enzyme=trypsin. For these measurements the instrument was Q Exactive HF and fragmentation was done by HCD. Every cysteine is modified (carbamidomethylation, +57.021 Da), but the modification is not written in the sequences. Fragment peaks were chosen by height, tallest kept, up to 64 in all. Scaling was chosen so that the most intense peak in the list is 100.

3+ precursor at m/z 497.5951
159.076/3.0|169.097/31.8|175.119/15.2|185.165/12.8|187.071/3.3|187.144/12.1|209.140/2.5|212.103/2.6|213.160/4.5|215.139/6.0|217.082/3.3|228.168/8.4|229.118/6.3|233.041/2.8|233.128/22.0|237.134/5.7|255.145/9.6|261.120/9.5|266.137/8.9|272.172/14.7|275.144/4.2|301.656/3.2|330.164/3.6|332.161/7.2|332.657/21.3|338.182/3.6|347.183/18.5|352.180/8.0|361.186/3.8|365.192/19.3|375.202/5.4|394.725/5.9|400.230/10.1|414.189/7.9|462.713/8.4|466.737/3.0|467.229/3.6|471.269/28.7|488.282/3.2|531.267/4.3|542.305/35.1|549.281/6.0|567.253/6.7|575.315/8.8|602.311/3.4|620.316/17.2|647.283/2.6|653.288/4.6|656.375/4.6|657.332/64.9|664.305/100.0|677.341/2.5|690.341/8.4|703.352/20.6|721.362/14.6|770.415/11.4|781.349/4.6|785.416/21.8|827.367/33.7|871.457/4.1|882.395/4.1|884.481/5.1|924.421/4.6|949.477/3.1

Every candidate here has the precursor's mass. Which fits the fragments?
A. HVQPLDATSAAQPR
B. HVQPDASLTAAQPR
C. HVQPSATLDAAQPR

Answer: C
Matched b and y ion counts: 8 for A, 8 for B and 16 for C.

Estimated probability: 99%
Ion assignments: [(159.076, "int. SA"), (175.119, "y1"), (187.071, "int. DA"), (187.144, "int. TL-CO"), (209.140, "a2"), (215.139, "int. TL"), (229.118, "int. LD"), (237.134, "b2"), (255.145, "y2-NH3"), (266.137, "b5-H2O++"), (272.172, "y2"), (275.144, "b5++"), (301.656, "b6-H2O++"), (330.164, "int. TLD"), (347.183, "b3-H2O"), (352.180, "b7-H2O++"), (361.186, "b7++"), (365.192, "b3"), (400.230, "y3"), (471.269, "y4"), (531.267, "b5-H2O"), (542.305, "y5"), (549.281, "b5"), (602.311, "b6-H2O"), (620.316, "b6"), (657.332, "y6"), (703.352, "b7-H2O"), (721.362, "b7"), (770.415, "y7"), (871.457, "y8"), (949.477, "b9")]